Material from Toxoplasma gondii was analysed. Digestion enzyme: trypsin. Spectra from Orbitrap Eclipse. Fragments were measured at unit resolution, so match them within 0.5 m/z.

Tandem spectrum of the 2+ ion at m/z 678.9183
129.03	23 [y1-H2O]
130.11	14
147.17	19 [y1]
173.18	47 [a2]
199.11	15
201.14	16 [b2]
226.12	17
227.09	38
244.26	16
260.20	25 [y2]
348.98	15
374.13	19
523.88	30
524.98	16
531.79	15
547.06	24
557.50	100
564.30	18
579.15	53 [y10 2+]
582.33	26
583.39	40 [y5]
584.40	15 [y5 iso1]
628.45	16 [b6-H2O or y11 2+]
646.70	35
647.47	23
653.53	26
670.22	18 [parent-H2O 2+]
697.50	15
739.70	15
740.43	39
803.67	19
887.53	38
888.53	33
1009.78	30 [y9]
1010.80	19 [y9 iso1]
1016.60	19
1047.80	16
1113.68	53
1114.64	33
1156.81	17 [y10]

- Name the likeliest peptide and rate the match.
  TVM[Oxidation]ANLKPLILK (0.99)

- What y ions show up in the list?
  y1, y2, y5, y9 and y10.

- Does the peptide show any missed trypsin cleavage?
  Zero missed sites.